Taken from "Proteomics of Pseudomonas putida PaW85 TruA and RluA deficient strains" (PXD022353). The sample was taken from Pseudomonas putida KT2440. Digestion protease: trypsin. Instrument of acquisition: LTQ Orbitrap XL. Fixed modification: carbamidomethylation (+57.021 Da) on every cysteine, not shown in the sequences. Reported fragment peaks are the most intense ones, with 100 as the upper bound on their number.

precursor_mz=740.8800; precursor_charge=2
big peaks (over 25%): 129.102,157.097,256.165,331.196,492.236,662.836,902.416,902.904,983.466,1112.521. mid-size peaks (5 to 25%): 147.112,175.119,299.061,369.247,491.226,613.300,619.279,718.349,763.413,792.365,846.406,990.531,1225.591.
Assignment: GVVLEHQVQCPSK (firm)
Molecular formula: C63H105N19O20S
Calculated monoisotopic mass: 1479.7504 Da
Matched intensity: 86%
Bonds covered: 10 of 12
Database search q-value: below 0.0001
Organism: Pseudomonas putida
Observed mass: 1479.745 Da
Stretches of unproven order: G1-V2, P11-S12
Ions assigned: 129.10 is a2, 147.11 is y1, 157.10 is b2, 256.17 is b3, 331.20 is y3, 369.25 is b4, 491.23 is y4, 492.24 is y8²⁺, 613.30 is y10²⁺, 619.28 is y5, 662.84 is y11²⁺, 718.35 is y6, 763.41 is b7, 846.41 is y7, 983.47 is y8, 990.53 is b9, 1112.52 is y9, 1225.59 is y10